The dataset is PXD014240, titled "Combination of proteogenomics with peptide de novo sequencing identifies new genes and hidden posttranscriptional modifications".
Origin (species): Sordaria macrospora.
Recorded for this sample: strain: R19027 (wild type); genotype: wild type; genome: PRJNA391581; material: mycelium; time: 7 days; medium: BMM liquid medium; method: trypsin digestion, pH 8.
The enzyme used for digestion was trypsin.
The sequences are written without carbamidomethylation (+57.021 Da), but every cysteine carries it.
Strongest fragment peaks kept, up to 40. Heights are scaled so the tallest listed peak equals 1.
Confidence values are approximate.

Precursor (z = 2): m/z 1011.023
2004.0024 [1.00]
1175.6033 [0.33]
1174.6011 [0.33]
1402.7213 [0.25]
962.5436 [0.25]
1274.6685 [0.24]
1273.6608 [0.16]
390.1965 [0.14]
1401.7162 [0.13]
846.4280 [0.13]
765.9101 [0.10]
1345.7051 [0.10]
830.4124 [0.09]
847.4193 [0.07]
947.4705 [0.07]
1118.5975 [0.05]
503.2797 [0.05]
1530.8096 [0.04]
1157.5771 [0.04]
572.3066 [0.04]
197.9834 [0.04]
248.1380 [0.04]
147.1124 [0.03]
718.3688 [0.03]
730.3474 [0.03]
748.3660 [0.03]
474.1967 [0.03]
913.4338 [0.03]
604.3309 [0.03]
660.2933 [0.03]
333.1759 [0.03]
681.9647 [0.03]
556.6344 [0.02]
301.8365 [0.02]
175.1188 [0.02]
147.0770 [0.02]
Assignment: QFTDKGAVGGTIQNTLGGEK
Certainty: 99%
Molecular formula: C86H141N25O31; Monoisotopic mass: 2020.0225 Da; Backbone bonds with an ion: 10 of 19; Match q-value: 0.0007; From protein: Uncharacterized protein (SMACR_04724, A0A8S8ZL00); Protein positions: 79-98; Organism: Sordaria macrospora; Observed mass: 2020.031 Da; Order taken from the database: Q1-K5, G6-A7, G9-I12, G18-E19
Annotated peaks: y1 = 147.1124, a2 = 248.1380, y3 = 333.1759, y4 = 390.1965, b4-H2O = 474.1967, y5 = 503.2797, y6 = 604.3309, b6-NH3 = 660.2933, y7 = 718.3688, b7-H2O = 730.3474, b7 = 748.3660, y8 = 846.4280, b8 = 847.4193, b12-H2O = 1157.5771, y12 = 1174.6011, b12 = 1175.6033, y13 = 1273.6608, y13 13C = 1274.6685, y15 = 1401.7162